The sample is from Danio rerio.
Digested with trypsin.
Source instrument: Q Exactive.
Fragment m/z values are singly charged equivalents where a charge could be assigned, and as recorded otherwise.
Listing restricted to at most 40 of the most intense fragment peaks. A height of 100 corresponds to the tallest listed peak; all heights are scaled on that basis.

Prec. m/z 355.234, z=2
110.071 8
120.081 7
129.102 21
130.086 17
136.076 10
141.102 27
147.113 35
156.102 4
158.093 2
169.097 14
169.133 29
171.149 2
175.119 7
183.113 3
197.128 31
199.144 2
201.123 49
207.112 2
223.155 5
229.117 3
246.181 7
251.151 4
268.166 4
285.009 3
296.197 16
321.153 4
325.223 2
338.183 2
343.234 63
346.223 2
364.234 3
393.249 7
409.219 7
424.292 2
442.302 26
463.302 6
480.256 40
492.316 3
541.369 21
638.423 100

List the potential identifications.
APVVPVK (confidence 99%)

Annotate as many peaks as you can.
147.113 [y1]; 246.181 [y2]; 343.234 [y3]; 442.302 [y4]; 541.369 [y5]; 638.423 [y6]; 169.097 [b2]; 268.166 [b3]; 129.102 [y1-H2O]; 130.086 [y1-NH3]; 325.223 [y3-H2O]; 424.292 [y4-H2O]; 141.102 [a2]; 169.133 [internal PV-CO]; 171.149 [internal VV-CO]; 197.128 [internal PV]; 199.144 [internal VV]; 296.197 [internal PVV]; 393.249 [internal PVVP]; 492.316 [internal PVVPV]